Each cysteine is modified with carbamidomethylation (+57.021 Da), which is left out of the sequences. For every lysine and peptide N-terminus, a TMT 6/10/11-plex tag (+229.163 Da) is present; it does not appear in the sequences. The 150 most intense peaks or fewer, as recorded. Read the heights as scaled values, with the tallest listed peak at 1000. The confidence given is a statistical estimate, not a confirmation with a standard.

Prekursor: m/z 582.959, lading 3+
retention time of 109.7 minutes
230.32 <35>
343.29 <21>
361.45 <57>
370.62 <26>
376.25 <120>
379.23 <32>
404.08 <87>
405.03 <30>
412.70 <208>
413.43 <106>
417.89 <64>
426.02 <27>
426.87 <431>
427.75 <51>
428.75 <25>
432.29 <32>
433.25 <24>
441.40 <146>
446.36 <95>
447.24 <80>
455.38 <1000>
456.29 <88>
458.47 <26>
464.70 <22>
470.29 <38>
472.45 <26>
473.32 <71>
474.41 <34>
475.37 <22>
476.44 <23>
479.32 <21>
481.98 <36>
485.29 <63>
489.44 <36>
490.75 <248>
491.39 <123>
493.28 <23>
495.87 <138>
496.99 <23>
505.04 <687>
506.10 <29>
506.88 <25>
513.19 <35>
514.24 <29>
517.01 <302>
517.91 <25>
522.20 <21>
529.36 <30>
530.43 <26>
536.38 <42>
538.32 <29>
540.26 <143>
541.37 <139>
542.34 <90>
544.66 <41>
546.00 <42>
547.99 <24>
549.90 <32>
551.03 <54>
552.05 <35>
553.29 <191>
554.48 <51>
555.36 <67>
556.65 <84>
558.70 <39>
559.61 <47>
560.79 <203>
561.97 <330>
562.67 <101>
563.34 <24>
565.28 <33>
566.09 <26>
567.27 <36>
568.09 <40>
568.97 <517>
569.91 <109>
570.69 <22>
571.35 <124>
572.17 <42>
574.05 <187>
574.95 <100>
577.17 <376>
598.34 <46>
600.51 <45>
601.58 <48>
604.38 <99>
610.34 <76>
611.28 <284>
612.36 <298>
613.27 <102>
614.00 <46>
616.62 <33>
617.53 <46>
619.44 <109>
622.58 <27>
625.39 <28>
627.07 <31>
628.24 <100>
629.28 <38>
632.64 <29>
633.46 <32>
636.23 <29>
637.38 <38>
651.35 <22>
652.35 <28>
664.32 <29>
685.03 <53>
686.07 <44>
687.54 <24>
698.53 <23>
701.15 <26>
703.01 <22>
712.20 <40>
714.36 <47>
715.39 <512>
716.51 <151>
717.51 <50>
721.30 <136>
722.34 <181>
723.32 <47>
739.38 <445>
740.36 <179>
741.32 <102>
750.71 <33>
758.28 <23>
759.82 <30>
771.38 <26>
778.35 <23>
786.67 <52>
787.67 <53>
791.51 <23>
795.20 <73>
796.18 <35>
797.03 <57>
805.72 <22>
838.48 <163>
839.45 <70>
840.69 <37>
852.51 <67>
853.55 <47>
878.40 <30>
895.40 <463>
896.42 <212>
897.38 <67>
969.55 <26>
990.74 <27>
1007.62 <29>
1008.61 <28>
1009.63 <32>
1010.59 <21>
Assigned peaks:
b1	343.29
y3	379.23
b5++	426.87
b6-H2O++	446.36
b6++	455.38
b7-H2O++	495.87
b7++	505.04
y9++	517.01
b2	529.36
precursor-H2O+++	577.17
b4	715.39
b4 13C	716.51
y6	739.38
y6 13C	740.36
y7	838.48
y7 13C	839.45
b5	852.51
b5 13C	853.55
y8	895.40
y8 13C	896.42
Peptide call: LWADHGVQ[Deamidated]ACFGR
Posterior probability: 45%

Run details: Sample species: Homo sapiens. enzyme=trypsin. Instrument used: Orbitrap Fusion. Fragmentation used: CID. MS2 resolution: low (0.5 m/z tolerance).